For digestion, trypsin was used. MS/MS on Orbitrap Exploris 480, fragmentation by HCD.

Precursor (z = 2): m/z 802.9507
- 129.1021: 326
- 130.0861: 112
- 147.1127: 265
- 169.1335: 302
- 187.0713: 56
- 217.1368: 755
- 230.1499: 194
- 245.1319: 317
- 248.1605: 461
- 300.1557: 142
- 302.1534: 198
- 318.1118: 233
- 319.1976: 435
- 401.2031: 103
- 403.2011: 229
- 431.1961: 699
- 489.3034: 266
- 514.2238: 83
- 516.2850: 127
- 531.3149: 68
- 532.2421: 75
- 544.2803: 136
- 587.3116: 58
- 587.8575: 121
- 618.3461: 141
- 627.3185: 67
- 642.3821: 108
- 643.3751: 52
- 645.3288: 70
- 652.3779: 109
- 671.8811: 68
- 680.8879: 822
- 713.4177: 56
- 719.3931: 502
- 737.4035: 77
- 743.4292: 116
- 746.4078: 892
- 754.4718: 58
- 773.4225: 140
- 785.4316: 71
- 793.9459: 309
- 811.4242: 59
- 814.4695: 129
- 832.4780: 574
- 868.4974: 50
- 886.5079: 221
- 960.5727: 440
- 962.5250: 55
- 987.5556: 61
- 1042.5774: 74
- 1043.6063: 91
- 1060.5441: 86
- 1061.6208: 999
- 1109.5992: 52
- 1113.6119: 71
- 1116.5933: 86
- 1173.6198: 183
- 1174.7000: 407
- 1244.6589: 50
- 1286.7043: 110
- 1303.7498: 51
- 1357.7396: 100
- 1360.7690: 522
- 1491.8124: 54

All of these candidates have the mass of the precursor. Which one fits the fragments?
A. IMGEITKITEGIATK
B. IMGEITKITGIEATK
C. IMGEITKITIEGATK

Option A, IMGEITKITEGIATK.

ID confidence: confident
Fragment ions: 147.1127: y1 | 248.1605: y2 | 319.1976: y3 | 489.3034: y5 | 618.3461: y6 | 719.3931: y7 | 832.4780: y8 | 960.5727: y9 | 1061.6208: y10 | 531.3149: y10 2+ | 1174.7000: y11 | 587.8575: y11 2+ | 1303.7498: y12 | 652.3779: y12 2+ | 1360.7690: y13 | 680.8879: y13 2+ | 1491.8124: y14 | 746.4078: y14 2+ | 245.1319: b2 | 302.1534: b3 | 431.1961: b4 | 544.2803: b5 | 645.3288: b6 | 773.4225: b7 | 886.5079: b8 | 987.5556: b9 | 1116.5933: b10 | 1173.6198: b11 | 587.3116: b11 2+ | 1286.7043: b12 | 1357.7396: b13 | 129.1021: y1-H2O | 130.0861: y1-NH3 | 230.1499: y2-H2O | 814.4695: y8-H2O | 1043.6063: y10-H2O | 643.3751: y12-H2O 2+ | 671.8811: y13-H2O 2+ | 737.4035: y14-H2O 2+ | 627.3185: b6-H2O | 868.4974: b8-H2O | 217.1368: a2 | 403.2011: a4 | 516.2850: a5 | 793.9459: parent-H2O 2+ | 187.0713: internal-GE | 300.1557: internal-GEI | 318.1118: internal-MGE | 401.2031: internal-GEIT